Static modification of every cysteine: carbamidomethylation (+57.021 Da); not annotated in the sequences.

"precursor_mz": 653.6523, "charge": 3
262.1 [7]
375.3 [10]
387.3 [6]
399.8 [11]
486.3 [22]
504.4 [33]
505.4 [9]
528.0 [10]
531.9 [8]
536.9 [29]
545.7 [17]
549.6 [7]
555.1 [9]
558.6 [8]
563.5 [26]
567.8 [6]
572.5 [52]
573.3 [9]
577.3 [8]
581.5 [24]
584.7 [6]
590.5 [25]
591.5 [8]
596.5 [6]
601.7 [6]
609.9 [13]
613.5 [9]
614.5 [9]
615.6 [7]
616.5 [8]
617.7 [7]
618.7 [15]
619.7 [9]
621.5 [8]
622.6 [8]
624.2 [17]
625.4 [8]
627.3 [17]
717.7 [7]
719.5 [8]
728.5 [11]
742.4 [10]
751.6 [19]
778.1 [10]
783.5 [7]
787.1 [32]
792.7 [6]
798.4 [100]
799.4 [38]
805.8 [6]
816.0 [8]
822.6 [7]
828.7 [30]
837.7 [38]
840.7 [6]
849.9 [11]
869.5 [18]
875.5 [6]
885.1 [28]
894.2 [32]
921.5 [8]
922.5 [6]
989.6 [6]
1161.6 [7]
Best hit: ATLTADKSSNTAYMELSR - very high
Molecular formula: C81H135N23O31S
Precursor error: -3.3 ppm
Matched intensity: 58%
Bond coverage: 11 of 17
Residues the ladder does not order: A1-T2, D6-S9, Y13-M14, S17-R18
Assignments:
262.1 [7] y(2)
375.3 [10] y(3)
387.3 [6] b(4)
399.8 [11] y(6)^2
486.3 [22] unknown
504.4 [33] y(4)
505.4 [9] y(4)+i
528.0 [10] unknown
531.9 [8] unknown
536.9 [29] b(11)-H2O^2
545.7 [17] unknown
549.6 [7] unknown
555.1 [9] unknown
558.6 [8] unknown
563.5 [26] unknown
567.8 [6] unknown
572.5 [52] b(12)-H2O^2
573.3 [9] unknown
577.3 [8] y(10)-H2O^2
581.5 [24] b(12)^2
584.7 [6] unknown
590.5 [25] unknown
591.5 [8] unknown
596.5 [6] y(16)^3
601.7 [6] unknown
609.9 [13] unknown
613.5 [9] unknown
614.5 [9] unknown
615.6 [7] unknown
616.5 [8] unknown
617.7 [7] unknown
618.7 [15] unknown
619.7 [9] unknown
621.5 [8] unknown
622.6 [8] unknown
624.2 [17] unknown
625.4 [8] unknown
627.3 [17] unknown
717.7 [7] unknown
719.5 [8] b(14)-H2O^2
728.5 [11] b(14)^2
742.4 [10] unknown
751.6 [19] y(13)^2
778.1 [10] y(14)-H2O^2
783.5 [7] unknown
787.1 [32] y(14)^2
792.7 [6] unknown
798.4 [100] y(6)
799.4 [38] y(6)+i
805.8 [6] unknown
816.0 [8] unknown
822.6 [7] unknown
828.7 [30] y(15)-H2O^2
837.7 [38] y(15)^2
840.7 [6] unknown
849.9 [11] b(16)^2
869.5 [18] y(7)
875.5 [6] b(9)
885.1 [28] unknown
894.2 [32] y(16)^2
921.5 [8] unknown
922.5 [6] unknown
989.6 [6] b(10)
1161.6 [7] b(12)

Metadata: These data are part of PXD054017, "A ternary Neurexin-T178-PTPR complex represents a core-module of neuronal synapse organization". Organisms in this study: Mus musculus and Rattus norvegicus. Sample conditions: material: brain membrane fraction; treatment: affinity purification with anti-NLGN3; method: Orbitrap Elite, CID top10. The proteins underwent trypsin digestion. The method of fragmentation was CID. Fragments were measured at unit resolution, so match them within 0.5 m/z.